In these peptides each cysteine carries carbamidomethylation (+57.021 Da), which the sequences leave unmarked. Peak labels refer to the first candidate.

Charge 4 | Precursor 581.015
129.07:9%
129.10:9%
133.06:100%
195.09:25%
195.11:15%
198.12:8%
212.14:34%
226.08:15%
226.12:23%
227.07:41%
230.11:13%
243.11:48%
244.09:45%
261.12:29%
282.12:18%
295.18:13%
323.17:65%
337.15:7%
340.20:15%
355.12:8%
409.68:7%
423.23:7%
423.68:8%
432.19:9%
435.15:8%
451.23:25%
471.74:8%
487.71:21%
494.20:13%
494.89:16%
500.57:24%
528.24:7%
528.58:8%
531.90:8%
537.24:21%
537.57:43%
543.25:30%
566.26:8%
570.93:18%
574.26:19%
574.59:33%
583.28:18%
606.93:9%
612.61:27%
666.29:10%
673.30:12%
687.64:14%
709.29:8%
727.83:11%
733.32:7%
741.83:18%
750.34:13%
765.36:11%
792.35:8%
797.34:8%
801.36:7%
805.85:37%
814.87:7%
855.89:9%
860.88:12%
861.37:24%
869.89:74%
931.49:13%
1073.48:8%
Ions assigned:
133.06 y1 +N
261.12 y2 +Q
583.28 y5 +PPQ
195.09 b2 +HG
282.12 b3 +S
494.20 b5 +PD
709.29 b7 +QS
423.68 b8 2+ +H
487.71 b9 2+ +Q
1073.48 b10 +V
537.24 b10 2+
673.30 b13 2+ +TGN
741.83 b14 2+ +H
494.89 b14 3+
805.85 b15 2+ +Q
537.57 b15 3+
869.89 b16 2+ +Q
612.61 b17 3+ +P
687.64 b19 3+ +PQ
243.11 y2-H2O
244.09 y2-NH3
566.26 y5-NH3
528.24 b10-H2O 2+
733.32 b14-NH3 2+
797.34 b15-NH3 2+
860.88 b16-H2O 2+
861.37 b16-NH3 2+
195.11 int PP
198.12 int QP-CO
226.12 int QP
323.17 int QPP
451.23 int QQPP
Candidates, best first:
1. HGSPDQSHQVTGNHQQPPQQN, secure, 99%
PTMs: none | Molecular formula: C94H141N35O35 | Monoisotopic mass: 2320.0329 Da | Intensity explained: 65% | Cleavages seen: 14 of 20 | Observed mass: 2320.031 Da | Peptide ends: one end was not made by the enzyme

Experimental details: Sample species: Homo sapiens. Recorded for this sample: strain: HEK 293T; extract: chymotrypsin digest. Proteins were subjected to digestion with chymotrypsin. Spectra from Q Exactive, fragmentation method HCD.